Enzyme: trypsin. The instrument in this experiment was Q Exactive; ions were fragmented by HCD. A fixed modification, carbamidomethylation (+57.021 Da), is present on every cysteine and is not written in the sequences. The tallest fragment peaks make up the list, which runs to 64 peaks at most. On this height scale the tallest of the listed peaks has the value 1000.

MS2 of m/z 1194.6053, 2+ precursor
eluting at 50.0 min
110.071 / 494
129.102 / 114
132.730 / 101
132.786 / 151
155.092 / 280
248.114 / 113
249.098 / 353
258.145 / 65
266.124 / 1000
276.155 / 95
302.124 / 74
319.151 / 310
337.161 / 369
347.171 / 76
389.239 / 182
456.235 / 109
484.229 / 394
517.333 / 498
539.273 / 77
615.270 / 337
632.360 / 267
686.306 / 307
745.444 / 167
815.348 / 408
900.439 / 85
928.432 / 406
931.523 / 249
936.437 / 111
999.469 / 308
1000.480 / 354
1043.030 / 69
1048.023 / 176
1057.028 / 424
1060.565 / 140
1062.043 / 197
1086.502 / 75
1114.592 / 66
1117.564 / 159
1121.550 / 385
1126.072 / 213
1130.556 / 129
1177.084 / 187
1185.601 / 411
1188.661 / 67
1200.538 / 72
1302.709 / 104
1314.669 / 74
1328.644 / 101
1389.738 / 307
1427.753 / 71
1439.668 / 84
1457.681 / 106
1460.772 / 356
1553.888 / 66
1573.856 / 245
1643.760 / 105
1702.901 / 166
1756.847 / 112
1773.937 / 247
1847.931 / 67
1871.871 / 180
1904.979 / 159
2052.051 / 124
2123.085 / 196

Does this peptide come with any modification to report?
Modifications to report: none.

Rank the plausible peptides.
HQAFMAELASNKEWLDKIEK [99%]

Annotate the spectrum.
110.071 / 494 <immonium H>
129.102 / 114 <y1-H2O>
132.730 / 101 <unknown>
132.786 / 151 <unknown>
155.092 / 280 <unknown>
248.114 / 113 <b2-H2O>
249.098 / 353 <b2-NH3>
258.145 / 65 <y2-H2O>
266.124 / 1000 <b2>
276.155 / 95 <y2>
302.124 / 74 <unknown>
319.151 / 310 <b3-H2O>
337.161 / 369 <b3>
347.171 / 76 <internal QAF>
389.239 / 182 <y3>
456.235 / 109 <a4>
484.229 / 394 <b4>
517.333 / 498 <y4>
539.273 / 77 <unknown>
615.270 / 337 <b5>
632.360 / 267 <y5>
686.306 / 307 <b6>
745.444 / 167 <y6>
815.348 / 408 <b7>
900.439 / 85 <a8>
928.432 / 406 <b8>
931.523 / 249 <y7>
936.437 / 111 <b16++>
999.469 / 308 <b9>
1000.480 / 354 <b17++>
1043.030 / 69 <unknown>
1048.023 / 176 <b18-H2O++>
1057.028 / 424 <b18++>
1060.565 / 140 <y8>
1062.043 / 197 <y18++>
1086.502 / 75 <b10>
1114.592 / 66 <unknown>
1117.564 / 159 <y19-NH3++>
1121.550 / 385 <b19++>
1126.072 / 213 <y19++>
1130.556 / 129 <unknown>
1177.084 / 187 <unknown>
1185.601 / 411 <p-H2O++>
1188.661 / 67 <y9>
1200.538 / 72 <b11>
1302.709 / 104 <y10>
1314.669 / 74 <unknown>
1328.644 / 101 <b12>
1389.738 / 307 <y11>
1427.753 / 71 <unknown>
1439.668 / 84 <b13-H2O>
1457.681 / 106 <b13>
1460.772 / 356 <y12>
1553.888 / 66 <unknown>
1573.856 / 245 <y13>
1643.760 / 105 <b14>
1702.901 / 166 <y14>
1756.847 / 112 <b15>
1773.937 / 247 <y15>
1847.931 / 67 <unknown>
1871.871 / 180 <b16>
1904.979 / 159 <y16>
2052.051 / 124 <y17>
2123.085 / 196 <y18>

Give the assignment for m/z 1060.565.
The ion at m/z 1060.565 is y8, corresponding to the last 8 residues (EWLDKIEK), charge 1+.

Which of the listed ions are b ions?
b2, b3, b4, b5, b6, b7, b8, b9, b10, b11, b12, b13, b14, b15, b16, b17, b18 and b19.

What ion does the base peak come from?
m/z: 266.124 | Ion: b2 | Description: the first 2 residues (HQ), charge 1+

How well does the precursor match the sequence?
Against the calculated m/z of 1194.6045, the error is +0.7 ppm.